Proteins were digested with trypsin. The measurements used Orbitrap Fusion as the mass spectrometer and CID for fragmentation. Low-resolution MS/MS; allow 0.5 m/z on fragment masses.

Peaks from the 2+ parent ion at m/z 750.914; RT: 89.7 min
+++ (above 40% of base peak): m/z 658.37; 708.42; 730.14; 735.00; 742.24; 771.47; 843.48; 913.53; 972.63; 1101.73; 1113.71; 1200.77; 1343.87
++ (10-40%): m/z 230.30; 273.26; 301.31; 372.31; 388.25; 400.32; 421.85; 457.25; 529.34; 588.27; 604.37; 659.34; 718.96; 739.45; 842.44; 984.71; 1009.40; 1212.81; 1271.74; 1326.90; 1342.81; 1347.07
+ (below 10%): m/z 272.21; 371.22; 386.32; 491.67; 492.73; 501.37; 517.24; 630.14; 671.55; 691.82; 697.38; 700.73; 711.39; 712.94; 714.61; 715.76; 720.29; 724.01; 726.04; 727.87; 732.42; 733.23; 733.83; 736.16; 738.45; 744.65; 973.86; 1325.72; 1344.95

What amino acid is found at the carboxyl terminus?
Arginine [R].

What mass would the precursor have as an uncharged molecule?
It is 1499.813 Da, since (m/z − 1.00728) × 2 gives that value.

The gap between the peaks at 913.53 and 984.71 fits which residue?
gap=71.18; residue=alanine (A); residue mass=71.04

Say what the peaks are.
parent-H2O++ at 742.24 | y7 at 730.14 | y10 at 1101.73 | b4 at 658.37 | b9 at 1113.71 | b5 at 771.47 | b7 at 913.53 | y11 at 1200.77 | y9 at 972.63 | y8 at 843.48 | b6 at 842.44 | y6 at 659.34 | b1 at 301.31 | b3 at 529.34 | b2 at 400.32 | y3 at 388.25 | b8 at 984.71 | b11 at 1326.90 | y5 at 588.27 | a1 at 273.26 | b10 at 1212.81 | a2 at 372.31 | y4 at 517.24 | a3 at 501.37 | y2-NH3 at 272.21 | y3-NH3 at 371.22

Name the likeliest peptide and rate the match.
[TMT6plex]-AVEELAAAEVNR
Reliability: confident, 99%
Other contenders: none found

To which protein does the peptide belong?
TmcB/TmcC TPR repeats domain-containing protein (PAPYR_4876, A0ABQ8UQV4), residues 1468 to 1479 (other genes whose proteins hold it: 1).